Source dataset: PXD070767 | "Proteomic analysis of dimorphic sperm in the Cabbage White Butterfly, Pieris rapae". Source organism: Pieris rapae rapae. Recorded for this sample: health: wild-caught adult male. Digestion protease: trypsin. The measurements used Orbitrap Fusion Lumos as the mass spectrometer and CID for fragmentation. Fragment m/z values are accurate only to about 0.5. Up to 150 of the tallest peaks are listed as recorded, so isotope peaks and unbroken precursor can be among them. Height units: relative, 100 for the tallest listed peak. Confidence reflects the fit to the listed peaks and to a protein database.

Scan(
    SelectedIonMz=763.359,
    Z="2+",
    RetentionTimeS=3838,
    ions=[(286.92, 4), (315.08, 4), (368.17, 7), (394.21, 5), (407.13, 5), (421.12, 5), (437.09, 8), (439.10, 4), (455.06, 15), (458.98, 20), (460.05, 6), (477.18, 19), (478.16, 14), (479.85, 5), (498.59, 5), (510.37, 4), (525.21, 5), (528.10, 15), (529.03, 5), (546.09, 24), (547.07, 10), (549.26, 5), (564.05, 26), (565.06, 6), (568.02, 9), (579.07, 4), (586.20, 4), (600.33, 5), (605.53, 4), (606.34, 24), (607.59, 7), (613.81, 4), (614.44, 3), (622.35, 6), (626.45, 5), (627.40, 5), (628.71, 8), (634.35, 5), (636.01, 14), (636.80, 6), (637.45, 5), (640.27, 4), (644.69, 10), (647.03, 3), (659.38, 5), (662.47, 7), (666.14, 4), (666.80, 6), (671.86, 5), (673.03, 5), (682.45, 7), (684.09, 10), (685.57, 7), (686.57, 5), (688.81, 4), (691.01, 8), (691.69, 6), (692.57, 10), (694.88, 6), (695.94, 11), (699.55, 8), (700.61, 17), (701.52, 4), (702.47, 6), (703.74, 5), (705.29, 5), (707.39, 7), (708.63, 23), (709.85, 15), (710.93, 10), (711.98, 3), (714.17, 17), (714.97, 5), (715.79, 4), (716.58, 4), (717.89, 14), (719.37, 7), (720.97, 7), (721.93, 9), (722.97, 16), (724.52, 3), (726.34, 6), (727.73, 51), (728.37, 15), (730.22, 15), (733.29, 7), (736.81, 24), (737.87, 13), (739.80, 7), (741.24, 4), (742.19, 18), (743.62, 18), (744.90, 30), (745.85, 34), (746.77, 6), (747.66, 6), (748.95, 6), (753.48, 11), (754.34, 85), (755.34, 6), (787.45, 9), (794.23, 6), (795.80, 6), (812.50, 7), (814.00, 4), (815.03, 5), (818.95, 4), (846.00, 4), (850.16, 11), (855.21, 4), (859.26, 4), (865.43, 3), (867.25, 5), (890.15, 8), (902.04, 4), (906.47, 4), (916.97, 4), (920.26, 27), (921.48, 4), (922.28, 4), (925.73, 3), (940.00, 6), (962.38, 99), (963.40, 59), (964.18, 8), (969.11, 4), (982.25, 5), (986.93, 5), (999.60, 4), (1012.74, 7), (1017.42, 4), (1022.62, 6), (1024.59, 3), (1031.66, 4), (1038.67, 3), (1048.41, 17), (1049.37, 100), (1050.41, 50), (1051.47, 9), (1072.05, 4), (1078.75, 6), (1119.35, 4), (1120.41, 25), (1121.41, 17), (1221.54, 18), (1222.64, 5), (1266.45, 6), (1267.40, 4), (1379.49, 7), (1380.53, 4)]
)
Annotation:
m/z 407.13: y3
m/z 549.26: y5
m/z 606.34: y6
m/z 705.29: y7
m/z 865.43: y8
m/z 962.38: y9
m/z 1049.37: y10
m/z 1120.41: y11
m/z 1221.54: y12
m/z 477.18: b5
m/z 564.05: b6
m/z 920.26: b9
m/z 1048.41: b11
m/z 1119.35: b12
m/z 1266.45: b13
m/z 1379.49: b14
m/z 286.92: b3-H2O
m/z 458.98: b5-H2O
m/z 546.09: b6-H2O
m/z 754.34: p-H2O++
m/z 460.05: b5-H2O isotope
m/z 547.07: b6-H2O isotope
m/z 565.06: b6 isotope
m/z 963.40: y9 isotope
m/z 1050.41: y10 isotope
m/z 1121.41: y11 isotope
m/z 1222.64: y12 isotope
m/z 1267.40: b13 isotope
m/z 1380.53: b14 isotope
Candidate: GSC[+57.0215]TASPC[+57.0215]VGAAFLK (confidence 0.99)
Mods: carbamidomethylation on C3 and carbamidomethylation on C8
Molecular formula: C64H104N18O21S2